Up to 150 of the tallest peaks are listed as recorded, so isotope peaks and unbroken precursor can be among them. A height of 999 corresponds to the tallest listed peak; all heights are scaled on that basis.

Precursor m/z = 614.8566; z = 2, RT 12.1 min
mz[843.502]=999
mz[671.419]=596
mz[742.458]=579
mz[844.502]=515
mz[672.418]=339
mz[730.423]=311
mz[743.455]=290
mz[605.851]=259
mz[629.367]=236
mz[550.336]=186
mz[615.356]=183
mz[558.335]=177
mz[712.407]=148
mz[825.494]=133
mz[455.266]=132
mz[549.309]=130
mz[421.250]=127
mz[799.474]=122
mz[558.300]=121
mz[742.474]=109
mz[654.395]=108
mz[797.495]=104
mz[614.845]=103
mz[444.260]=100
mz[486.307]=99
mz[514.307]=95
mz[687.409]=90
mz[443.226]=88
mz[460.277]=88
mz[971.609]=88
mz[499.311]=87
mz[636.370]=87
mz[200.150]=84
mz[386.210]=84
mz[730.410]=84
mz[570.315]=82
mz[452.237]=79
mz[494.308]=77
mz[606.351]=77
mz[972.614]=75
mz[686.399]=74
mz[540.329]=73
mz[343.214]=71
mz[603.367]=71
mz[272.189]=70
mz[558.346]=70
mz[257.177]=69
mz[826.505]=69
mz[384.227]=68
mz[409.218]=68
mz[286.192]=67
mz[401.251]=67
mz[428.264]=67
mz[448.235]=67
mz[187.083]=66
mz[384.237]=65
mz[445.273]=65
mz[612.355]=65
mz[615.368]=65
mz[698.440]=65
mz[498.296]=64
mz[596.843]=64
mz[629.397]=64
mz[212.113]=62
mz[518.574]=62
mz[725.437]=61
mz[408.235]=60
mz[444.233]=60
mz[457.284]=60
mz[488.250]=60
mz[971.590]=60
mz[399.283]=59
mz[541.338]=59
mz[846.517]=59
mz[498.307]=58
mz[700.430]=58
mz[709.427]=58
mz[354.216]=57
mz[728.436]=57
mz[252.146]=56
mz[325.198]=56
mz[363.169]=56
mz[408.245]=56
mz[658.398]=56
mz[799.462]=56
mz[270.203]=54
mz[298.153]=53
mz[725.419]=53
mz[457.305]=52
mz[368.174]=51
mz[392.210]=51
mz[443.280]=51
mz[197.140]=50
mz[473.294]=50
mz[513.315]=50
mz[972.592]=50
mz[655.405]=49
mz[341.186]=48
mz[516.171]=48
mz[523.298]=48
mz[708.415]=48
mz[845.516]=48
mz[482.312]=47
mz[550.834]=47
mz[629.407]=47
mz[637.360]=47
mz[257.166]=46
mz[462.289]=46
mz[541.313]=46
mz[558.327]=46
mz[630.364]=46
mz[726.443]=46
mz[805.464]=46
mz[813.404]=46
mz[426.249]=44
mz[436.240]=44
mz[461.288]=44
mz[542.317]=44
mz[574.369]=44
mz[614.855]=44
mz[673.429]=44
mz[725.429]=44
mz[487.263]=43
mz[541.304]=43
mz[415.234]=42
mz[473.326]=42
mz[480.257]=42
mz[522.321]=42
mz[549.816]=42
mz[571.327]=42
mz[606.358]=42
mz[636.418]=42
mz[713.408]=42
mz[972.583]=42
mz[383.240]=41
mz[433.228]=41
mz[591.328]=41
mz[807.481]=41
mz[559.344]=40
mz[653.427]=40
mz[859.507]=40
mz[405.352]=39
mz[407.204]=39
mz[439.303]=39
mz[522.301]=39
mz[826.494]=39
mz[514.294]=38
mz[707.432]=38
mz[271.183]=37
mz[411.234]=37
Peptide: EGAKTAPTGKRI 99%
Mods: none; Molecular formula: C52H93N17O17; Error: +4.2 ppm; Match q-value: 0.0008; Measured neutral mass: 1227.699 Da; Cleavage: one end was not made by the enzyme
Peak labels: 473.33 y4, 574.37 y5, 671.42 y6, 742.46 y7, 843.50 y8, 971.61 y9, 486.31 y9(2+), 550.34 y11(2+), 386.21 b4, 558.30 b6, 813.40 b9, 407.20 b9(2+), 549.31 b11(2+), 271.18 y2-NH3, 654.40 y6-NH3, 725.44 y7-NH3, 825.49 y8-H2O, 513.32 y10-NH3(2+), 605.85 precursor-H2O(2+), 614.86 precursor(2+), 384.23 internal PTGK, 540.33 internal PTGKR, 549.82 b11(2+) isotope, 550.83 y11(2+) isotope, 606.35 precursor-H2O(2+) isotope, 606.36 precursor-H2O(2+) isotope, 672.42 y6 isotope, 726.44 y7-NH3 isotope, 743.46 y7 isotope, 826.49 y8-H2O isotope, 826.51 y8-H2O isotope, 844.50 y8 isotope, 972.61 y9 isotope

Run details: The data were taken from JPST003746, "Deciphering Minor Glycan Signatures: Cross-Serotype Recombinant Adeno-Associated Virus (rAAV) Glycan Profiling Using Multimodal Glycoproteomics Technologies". Sample details: organism: adeno-associated virus (recombinant vector); strain: AAV serotype 5; material: purified recombinant AAV vector preparation. The proteins were cleaved with Asp-N. Instrument for these spectra: timsTOF fleX MALDI-2.